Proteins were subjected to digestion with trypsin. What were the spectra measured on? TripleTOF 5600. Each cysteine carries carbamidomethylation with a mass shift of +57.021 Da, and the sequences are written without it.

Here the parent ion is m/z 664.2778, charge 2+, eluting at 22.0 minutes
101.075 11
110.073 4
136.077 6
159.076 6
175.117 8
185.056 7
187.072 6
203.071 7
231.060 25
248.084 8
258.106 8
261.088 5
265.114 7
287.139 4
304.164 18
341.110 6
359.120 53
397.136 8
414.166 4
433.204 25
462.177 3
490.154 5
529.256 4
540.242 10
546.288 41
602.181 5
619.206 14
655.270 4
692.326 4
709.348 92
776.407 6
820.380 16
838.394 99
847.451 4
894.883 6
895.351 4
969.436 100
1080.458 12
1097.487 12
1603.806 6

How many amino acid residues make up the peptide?
A total of 10 residues.

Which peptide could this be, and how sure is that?
DDQMEYLEER
Est. probability: 99%
Close rivals: none

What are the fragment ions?
969.436 y7, 838.394 y6, 709.348 y5, 359.120 b3, 546.288 y4, 231.060 b2, 433.204 y3, 304.164 y2, 820.380 y6-H2O, 619.206 b5, 1080.458 y8-NH3, 1097.487 y8, 540.242 y8-H2O²⁺, 175.117 y1, 136.077 immonium Y, 341.110 b3-H2O, 602.181 b5-NH3, 490.154 b4, 692.326 y5-NH3, 287.139 y2-NH3, 529.256 y4-NH3, 655.270 precursor-H2O²⁺, 895.351 b7

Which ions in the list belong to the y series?
y1, y2, y3, y4, y5, y6, y7 and y8.